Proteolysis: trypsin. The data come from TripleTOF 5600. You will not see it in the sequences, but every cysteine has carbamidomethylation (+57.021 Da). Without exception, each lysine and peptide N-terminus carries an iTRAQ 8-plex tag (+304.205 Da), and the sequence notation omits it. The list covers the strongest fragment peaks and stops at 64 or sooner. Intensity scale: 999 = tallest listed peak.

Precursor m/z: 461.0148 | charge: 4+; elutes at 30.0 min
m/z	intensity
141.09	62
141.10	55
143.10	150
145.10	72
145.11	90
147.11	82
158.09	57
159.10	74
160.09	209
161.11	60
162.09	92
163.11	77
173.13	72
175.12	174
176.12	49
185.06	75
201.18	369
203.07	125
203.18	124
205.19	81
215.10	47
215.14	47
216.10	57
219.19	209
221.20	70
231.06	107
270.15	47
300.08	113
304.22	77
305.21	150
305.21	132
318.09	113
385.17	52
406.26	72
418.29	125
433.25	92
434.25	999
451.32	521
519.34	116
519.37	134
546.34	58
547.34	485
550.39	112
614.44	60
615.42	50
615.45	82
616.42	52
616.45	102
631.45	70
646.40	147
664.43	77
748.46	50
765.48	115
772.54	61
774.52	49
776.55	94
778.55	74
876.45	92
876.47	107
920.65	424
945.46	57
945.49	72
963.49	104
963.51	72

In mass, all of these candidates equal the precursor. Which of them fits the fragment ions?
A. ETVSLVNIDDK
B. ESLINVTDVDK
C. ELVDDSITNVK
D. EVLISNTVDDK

(C)
b and y ions matched in the spectrum: 2 for A, 2 for B, 9 for C and 3 for D.

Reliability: 99%
Peaks accounted for: internal-DDS-H2O 300.08 | tag ion 305.21 | internal-DDS 318.09 | a(1) 406.26 | b(1) 434.25 | y(1) 451.32 | a(2) 519.34 | b(2) 547.34 | y(2) 550.39 | b(3) 646.40 | y(3) 664.43 | y(4)-NH3 748.46 | y(4) 765.48 | b(5) 876.47 | b(6)-H2O 945.49 | b(6) 963.49